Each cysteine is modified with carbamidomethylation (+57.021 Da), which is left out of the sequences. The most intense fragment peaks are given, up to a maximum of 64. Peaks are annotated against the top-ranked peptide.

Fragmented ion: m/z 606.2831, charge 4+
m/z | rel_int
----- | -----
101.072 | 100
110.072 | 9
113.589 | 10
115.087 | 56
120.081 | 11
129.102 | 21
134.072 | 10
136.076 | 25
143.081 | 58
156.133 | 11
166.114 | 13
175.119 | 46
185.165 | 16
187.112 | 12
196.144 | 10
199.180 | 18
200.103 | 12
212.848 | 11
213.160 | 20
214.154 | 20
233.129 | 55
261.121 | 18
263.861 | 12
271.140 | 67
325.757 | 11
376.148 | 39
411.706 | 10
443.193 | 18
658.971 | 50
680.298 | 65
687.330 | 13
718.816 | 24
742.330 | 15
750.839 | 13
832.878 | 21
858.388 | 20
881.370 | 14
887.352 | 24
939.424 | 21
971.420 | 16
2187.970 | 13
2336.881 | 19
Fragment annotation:
101.072,Imm-Q
110.072,Imm-H
115.087,a2
136.076,Imm-Y
143.081,b2
166.114,y2++
175.119,y1
200.103,int AQ
233.129,int PY-CO
261.121,int PY
271.140,b3
376.148,int PYD
443.193,y6++
680.298,y16+++
718.816,y11++
742.330,b7-NH3
881.370,y14-NH3++
939.424,y15-CH4SO++
971.420,y15++
Call: AAQLPYDVQHADIDYM(+15.99)DERR
Est. probability: 0.90
Other possibilities: none
Modified residues: oxidation on M16
Backbone bonds with an ion: 8 of 19
Protein: Maltase-glucoamylase (MGAM, O43451)
Protein positions: 402-421
Organism: Homo sapiens

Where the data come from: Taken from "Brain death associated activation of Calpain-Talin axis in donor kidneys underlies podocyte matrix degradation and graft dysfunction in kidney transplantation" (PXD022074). Species sampled: Homo sapiens. Sample details: run type: fraction series; material: kidney cortex biopsy, pooled; fraction: gel slice 03. The proteins were cleaved with trypsin. MS used: Q Exactive HF.